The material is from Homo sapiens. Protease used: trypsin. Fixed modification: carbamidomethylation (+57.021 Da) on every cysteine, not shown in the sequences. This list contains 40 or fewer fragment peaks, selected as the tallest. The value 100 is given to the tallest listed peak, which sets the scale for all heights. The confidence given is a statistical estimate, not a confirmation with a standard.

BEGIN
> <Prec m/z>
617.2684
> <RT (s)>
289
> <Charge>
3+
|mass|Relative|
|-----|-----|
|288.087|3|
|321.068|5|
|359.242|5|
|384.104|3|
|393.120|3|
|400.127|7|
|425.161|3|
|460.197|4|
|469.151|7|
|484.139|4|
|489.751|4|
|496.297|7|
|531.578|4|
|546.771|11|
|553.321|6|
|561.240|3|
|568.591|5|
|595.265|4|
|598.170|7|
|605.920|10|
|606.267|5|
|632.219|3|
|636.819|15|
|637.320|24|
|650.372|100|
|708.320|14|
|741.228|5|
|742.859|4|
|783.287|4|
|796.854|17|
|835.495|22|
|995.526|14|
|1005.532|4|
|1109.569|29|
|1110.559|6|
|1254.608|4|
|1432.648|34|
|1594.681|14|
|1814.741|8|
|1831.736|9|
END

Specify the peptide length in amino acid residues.
15 residues in total.

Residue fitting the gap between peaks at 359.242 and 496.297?
Measured gap 137.055 versus residue mass 137.059: a match to histidine (H).

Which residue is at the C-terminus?
R, that is, arginine.

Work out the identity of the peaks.
- CC internal, 321.07
- y3, 359.24
- b3-H2O, 400.13
- NCGK internal, 460.20
- y9-NH3^2, 489.75
- y4, 496.30
- y10-NH3^2, 546.77
- y5, 553.32
- y11^2, 636.82
- y6, 650.37
- y12-NH3^2, 708.32
- b5, 741.23
- y13^2, 796.85
- y8, 835.50
- y9, 995.53
- y10, 1109.57
- y12, 1432.65

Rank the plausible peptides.
EQCCYNCGKPGHLAR
Probability correct: 99%